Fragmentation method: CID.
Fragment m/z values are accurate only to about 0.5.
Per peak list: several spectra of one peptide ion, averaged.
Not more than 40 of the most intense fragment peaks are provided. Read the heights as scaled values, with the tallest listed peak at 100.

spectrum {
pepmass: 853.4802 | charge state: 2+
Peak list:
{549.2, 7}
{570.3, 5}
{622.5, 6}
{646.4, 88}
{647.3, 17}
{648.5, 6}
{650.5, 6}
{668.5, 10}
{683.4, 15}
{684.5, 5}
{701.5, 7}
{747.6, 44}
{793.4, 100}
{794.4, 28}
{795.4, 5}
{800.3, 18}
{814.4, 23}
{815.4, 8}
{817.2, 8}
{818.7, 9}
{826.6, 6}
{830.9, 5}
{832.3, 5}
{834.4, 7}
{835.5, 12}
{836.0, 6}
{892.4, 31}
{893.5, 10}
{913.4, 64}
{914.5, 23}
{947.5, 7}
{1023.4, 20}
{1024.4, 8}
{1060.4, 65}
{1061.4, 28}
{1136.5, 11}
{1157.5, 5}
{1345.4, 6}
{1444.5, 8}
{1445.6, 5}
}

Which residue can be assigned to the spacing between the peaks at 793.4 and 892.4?
The gap is 99.0, which matches valine (V), residue mass 99.1.

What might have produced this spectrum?
VLPLFLMVFPGMVSR
Reliability: confident
Competing matches: none found

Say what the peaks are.
793.4: y7+ | 646.4: y6+ | 1060.4: b9+ | 913.4: b8+ | 747.6: y13++ | 892.4: y8+ | 794.4: y7+ isotope | 1061.4: b9+ isotope | 814.4: b7+ | 914.5: b8+ isotope | 1023.4: y9+ | 647.3: y6+ isotope | 683.4: b6+ | 1136.5: y10+ | 893.5: y8+ isotope | 815.4: b7+ isotope | 1024.4: y9+ isotope | 549.2: y5+ | 570.3: b5+ | 684.5: b6+ isotope | 1157.5: b10+

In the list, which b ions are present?
b5, b6, b7, b8, b9 and b10.

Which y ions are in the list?
y5, y6, y7, y8, y9, y10 and y13.

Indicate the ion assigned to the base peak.
The peak at m/z 793.4 comes from y7+, that is, the last 7 residues (FPGMVSR), charge 1+.